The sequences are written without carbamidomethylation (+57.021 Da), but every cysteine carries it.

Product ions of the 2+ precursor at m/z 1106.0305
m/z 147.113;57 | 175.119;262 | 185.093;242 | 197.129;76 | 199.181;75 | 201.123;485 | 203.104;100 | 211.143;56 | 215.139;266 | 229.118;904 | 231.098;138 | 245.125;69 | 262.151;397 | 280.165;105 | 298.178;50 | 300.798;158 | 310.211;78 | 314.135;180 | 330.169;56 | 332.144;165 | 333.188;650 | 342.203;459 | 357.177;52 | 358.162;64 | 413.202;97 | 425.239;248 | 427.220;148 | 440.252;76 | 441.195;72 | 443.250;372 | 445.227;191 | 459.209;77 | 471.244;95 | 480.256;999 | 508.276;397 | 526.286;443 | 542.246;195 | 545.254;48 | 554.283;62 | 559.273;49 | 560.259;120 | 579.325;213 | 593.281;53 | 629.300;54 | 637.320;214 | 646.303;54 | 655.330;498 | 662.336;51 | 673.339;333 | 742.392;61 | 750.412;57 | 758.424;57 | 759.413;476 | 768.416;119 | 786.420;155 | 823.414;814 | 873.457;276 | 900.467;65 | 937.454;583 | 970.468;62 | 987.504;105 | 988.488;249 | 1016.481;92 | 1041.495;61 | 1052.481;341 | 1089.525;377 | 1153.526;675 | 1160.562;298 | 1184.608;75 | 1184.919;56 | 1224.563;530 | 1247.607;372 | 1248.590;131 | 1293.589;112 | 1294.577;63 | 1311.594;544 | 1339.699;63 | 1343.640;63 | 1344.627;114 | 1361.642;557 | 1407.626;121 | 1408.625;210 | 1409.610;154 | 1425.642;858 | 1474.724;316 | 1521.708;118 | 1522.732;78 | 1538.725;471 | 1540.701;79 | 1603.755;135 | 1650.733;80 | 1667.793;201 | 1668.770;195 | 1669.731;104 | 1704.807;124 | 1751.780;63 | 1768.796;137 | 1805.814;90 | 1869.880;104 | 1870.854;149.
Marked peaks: 175.12 is y1 +R | 262.15 is y2 +S | 333.19 is y3 +A | 480.26 is y4 +F | 579.33 is y5 +V | 823.41 is y7 +PM[+15.9949] | 937.45 is y8 +N | 1052.48 is y9 +D | 1153.53 is y10 +T | 1224.56 is y11 +A | 1311.59 is y12 +S | 1425.64 is y13 +N | 1538.73 is y14 +L | 1869.88 is y17 +TTE | 229.12 is b2 +DI | 342.20 is b3 +I | 443.25 is b4 +T | 673.34 is b6 +TE | 786.42 is b7 +L | 900.47 is b8 +N | 987.50 is b9 +S | 245.13 is y2-NH3 | 759.41 is y7-CH4SO | 873.46 is y8-CH4SO | 988.49 is y9-CH4SO | 1089.53 is y10-CH4SO | 1160.56 is y11-CH4SO | 1247.61 is y12-CH4SO | 1293.59 is y12-H2O | 1294.58 is y12-NH3 | 1361.64 is y13-CH4SO | 1407.63 is y13-H2O | 1408.63 is y13-NH3 | 1474.72 is y14-CH4SO | 1521.71 is y14-NH3 | 1650.73 is y15-NH3 | 1704.81 is y16-CH4SO | 1751.78 is y16-NH3 | 425.24 is b4-H2O | 526.29 is b5-H2O | 655.33 is b6-H2O | 768.42 is b7-H2O | 970.47 is b9-NH3 | 201.12 is a2 | 758.42 is a7 | 185.09 is TT-H2O internal | 197.13 is IT-H2O internal | 203.10 is TT internal | 215.14 is IT internal | 231.10 is TE internal | 314.14 is TTE-H2O internal | 332.14 is TTE internal | 357.18 is ELN internal | 445.23 is ITTE internal
Candidates, best first: {"DIITTELNSATDNPM[+15.9949]VFASR": "99%"}
Modified residues: oxidation on M15; Precursor error: -2.7 ppm; Intensity explained: 79%; Bond coverage: 16 of 19; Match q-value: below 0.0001; Organism: Rattus norvegicus; Measured neutral mass: 2210.046 Da; Stretches of unproven order: D1-I2, T5-E6, P14-M15

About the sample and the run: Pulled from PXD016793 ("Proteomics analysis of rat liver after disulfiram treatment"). Biological source: Rattus norvegicus. Sample details: strain: Sprague-Dawley; material: liver; treatment: disulfiram; dose: 100 mg/kg body weight; medium: standard diet; time: 12 weeks. The digest was prepared with trypsin. The instrument was Q Exactive, and the fragmentation method was HCD.